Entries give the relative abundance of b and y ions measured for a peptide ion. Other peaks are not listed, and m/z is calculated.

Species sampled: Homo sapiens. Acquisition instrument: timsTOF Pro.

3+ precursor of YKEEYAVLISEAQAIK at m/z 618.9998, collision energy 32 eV
260.197	48	y2
331.234	46	y3
421.208	30	b3
459.293	34	y4
530.330	35	y5
550.251	11	b4
659.372	37	y6
713.314	24	b5
746.404	100	y7
784.351	27	b6
798.401	32	b14 2+
859.488	34	y8
883.420	17	b7
972.572	20	y9
996.504	32	b8
1071.641	11	y10

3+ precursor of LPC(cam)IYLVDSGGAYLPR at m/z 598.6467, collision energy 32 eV
272.172	47	y2
548.319	58	y4
619.356	100	y5
647.322	42	b5
676.378	80	y6
733.399	20	y7
760.406	63	b6
820.431	38	y8
935.458	20	y9

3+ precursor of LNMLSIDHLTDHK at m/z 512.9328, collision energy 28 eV
228.134	50	b2
284.172	86	y2
359.175	54	b3
375.698	98	y6 2+
500.246	86	y4
533.270	33	y9 2+
589.812	74	y10 2+
613.330	57	y5
655.332	100	y11 2+
712.354	18	y12 2+
750.389	58	y6
865.416	31	y7
924.461	34	b8
978.500	52	y8
1065.532	30	y9
1178.616	53	y10

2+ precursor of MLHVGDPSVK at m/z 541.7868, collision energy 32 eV
246.181	63	y2
333.213	93	y3
382.191	89	b3
430.266	89	y4
481.259	57	b4
545.293	63	y5
602.314	100	y6
653.308	69	b6
701.383	54	y7
750.360	77	b7
837.392	62	b8
838.442	46	y8
936.461	66	b9

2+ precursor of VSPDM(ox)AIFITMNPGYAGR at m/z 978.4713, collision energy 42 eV
546.223	54	b5
620.315	16	y6
730.344	56	b7
734.358	79	y7
865.398	100	y8
966.446	61	y9
990.496	72	b9
1079.530	71	y10
1091.544	74	b10
1222.585	37	b11
1226.599	40	y11
1339.683	61	y12
1433.680	7	b13

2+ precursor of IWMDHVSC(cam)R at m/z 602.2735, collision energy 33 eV
300.171	40	b2
335.150	23	y2
422.182	80	y3
521.250	27	y4
546.238	73	b4
658.309	82	y5
683.297	33	b5
773.336	40	y6
904.376	100	y7
1090.456	21	y8

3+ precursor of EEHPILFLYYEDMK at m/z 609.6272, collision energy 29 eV
396.151	100	b3
493.204	42	b4
522.223	21	y4
606.288	40	b5
685.286	35	y5
719.372	29	b6
784.895	100	y12 2+
848.349	21	y6
849.416	11	y13 2+
866.441	55	b7
961.434	31	y7
979.525	22	b8
1108.502	18	y8
1142.588	35	b9

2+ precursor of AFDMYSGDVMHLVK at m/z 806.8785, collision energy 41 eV
219.113	15	b2
246.181	11	y2
334.140	86	b3
359.265	15	y3
465.180	22	b4
496.324	41	y4
627.365	33	y5
628.244	7	b5
715.276	10	b6
726.433	21	y6
841.460	24	y7
887.324	11	b8
898.482	50	y8
985.514	100	y9
986.392	2	b9
1117.433	9	b10
1148.577	44	y10
1254.492	11	b11
1279.617	17	y11
1367.576	9	b12
1394.644	14	y12
1466.644	4	b13

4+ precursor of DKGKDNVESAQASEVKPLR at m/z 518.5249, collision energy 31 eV
301.151	30	b3
385.256	53	y3
429.246	41	b4
513.351	34	y4
544.273	41	b5
586.781	43	b11 2+
593.333	46	y11 2+
612.419	25	y5
657.854	100	y12 2+
658.315	47	b6
730.337	36	b14 2+
741.462	45	y6
764.410	34	y14 2+
828.494	53	y7
899.531	24	y8
1098.627	40	y10

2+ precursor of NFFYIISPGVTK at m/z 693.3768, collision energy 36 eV
262.119	62	b2
409.187	100	b3
501.303	56	y5
572.250	54	b4
588.335	90	y6
685.334	51	b5
701.419	76	y7
814.503	74	y8
977.567	93	y9
1124.635	33	y10

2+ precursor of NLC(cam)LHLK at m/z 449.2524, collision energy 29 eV
260.197	43	y2
397.256	26	y3
501.249	11	b4
510.340	94	y4
638.308	23	b5
670.370	100	y5
751.392	16	b6
783.455	25	y6